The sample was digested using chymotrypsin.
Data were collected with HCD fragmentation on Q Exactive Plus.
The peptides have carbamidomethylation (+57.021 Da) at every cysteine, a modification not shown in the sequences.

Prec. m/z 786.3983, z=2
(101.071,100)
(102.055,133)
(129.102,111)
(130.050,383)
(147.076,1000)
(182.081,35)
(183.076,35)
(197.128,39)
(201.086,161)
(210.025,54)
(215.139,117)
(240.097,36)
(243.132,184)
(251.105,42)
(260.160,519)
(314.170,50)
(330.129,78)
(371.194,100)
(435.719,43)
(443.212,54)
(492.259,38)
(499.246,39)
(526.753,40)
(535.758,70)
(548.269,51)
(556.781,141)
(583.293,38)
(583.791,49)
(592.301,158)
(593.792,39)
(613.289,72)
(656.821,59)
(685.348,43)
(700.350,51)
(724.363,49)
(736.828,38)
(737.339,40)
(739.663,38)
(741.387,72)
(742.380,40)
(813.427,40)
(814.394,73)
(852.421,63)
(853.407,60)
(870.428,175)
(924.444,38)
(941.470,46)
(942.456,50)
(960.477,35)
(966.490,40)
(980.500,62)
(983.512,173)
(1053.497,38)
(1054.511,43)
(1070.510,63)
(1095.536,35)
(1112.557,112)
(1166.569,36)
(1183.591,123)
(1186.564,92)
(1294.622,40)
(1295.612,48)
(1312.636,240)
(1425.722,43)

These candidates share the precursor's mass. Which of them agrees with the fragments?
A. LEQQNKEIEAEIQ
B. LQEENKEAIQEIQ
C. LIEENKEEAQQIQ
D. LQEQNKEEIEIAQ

Answer: A
b and y ions matched to peaks: 18 for A, 10 for B, 5 for C and 10 for D.

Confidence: 99%
What each peak is: 147.08: y1 | 260.16: y2 | 243.13: b2 | 371.19: b3 | 499.25: b4 | 613.29: b5 | 741.39: b6 | 870.43: b7 | 435.72: b7(2+) | 983.51: b8 | 492.26: b8(2+) | 1112.56: b9 | 556.78: b9(2+) | 1183.59: b10 | 592.30: b10(2+) | 1312.64: b11 | 656.82: b11(2+) | 1425.72: b12 | 130.05: y1-17 | 443.21: y4-17 | 724.36: b6-17 | 852.42: b7-18 | 853.41: b7-17 | 966.49: b8-17 | 1095.54: b9-17 | 548.27: b9-17(2+) | 1166.57: b10-17 | 583.29: b10-18(2+) | 583.79: b10-17(2+) | 1294.62: b11-18 | 1295.61: b11-17 | 215.14: a2 | 183.08: int EA-18 | 201.09: int EA | 314.17: int IEA | 330.13: int EAE | 101.07: Q immonium | 102.06: E immonium